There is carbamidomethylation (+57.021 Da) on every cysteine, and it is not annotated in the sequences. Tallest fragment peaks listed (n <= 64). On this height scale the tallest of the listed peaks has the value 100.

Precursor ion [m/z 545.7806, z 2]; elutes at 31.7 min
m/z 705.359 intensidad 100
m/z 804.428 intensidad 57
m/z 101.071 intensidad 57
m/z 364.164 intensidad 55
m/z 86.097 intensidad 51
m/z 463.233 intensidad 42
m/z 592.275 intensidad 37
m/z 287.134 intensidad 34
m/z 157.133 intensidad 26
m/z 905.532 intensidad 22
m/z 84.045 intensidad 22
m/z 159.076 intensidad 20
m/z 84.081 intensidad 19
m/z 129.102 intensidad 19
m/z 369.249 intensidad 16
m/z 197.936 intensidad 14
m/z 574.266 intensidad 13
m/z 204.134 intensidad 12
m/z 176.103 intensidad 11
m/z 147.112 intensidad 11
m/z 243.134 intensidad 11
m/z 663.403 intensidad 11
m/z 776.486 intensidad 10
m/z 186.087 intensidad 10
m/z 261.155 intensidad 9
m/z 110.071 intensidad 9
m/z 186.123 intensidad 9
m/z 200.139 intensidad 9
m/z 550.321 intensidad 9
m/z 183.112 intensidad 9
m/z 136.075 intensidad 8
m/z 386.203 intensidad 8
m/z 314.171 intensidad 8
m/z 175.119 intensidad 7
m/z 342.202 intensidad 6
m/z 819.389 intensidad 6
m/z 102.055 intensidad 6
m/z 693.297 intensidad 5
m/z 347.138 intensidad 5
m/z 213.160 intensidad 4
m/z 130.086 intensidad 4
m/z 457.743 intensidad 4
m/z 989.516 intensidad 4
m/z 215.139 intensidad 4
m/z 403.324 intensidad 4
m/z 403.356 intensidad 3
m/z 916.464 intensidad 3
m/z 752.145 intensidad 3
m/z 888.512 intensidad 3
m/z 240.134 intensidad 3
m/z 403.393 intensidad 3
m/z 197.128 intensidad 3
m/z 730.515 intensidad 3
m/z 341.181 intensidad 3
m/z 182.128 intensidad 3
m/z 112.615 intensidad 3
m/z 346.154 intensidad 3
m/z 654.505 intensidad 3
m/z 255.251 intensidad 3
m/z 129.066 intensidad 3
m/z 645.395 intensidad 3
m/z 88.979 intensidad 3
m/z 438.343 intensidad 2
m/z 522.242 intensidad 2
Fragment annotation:
| m/z | ion |
|---|---|
| 84.045 | imm E-H2O |
| 84.081 | imm K-NH3 |
| 86.097 | imm L/I |
| 101.071 | imm Q |
| 102.055 | imm E |
| 129.102 | y1-H2O |
| 130.086 | y1-NH3 |
| 147.112 | y1 |
| 159.076 | b2 |
| 186.087 | internal GQ |
| 186.123 | y2-H2O |
| 204.134 | y2 |
| 213.160 | internal VL |
| 215.139 | internal LE-CO |
| 243.134 | internal LE |
| 287.134 | b3 |
| 342.202 | internal VLE |
| 346.154 | y3-H2O |
| 347.138 | y3-NH3 |
| 364.164 | y3 |
| 386.203 | b4 |
| 457.743 | y8-H2O++ |
| 463.233 | y4 |
| 574.266 | y5-H2O |
| 592.275 | y5 |
| 705.359 | y6 |
| 804.428 | y7 |
| 989.516 | y9 |
Top candidate: TGQVLEVCGK
Estimated confidence: 0.99
Mods: only the fixed ones
Elemental formula: C45H79N13O16S
Theoretical neutral mass: 1089.5488 Da
Mass error: -2.0 ppm
Share of listed intensity explained: 72%
Cleavages seen: 9 of 9
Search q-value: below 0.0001
Stretches of unproven order: none

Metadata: Sampled organism(s): Schistosoma mansoni. Recorded for this sample: material: esophageal fragment of adult worm; time: adult, 45 days after mouse infection. The peptides result from digestion with trypsin. Source instrument: Q Exactive HF.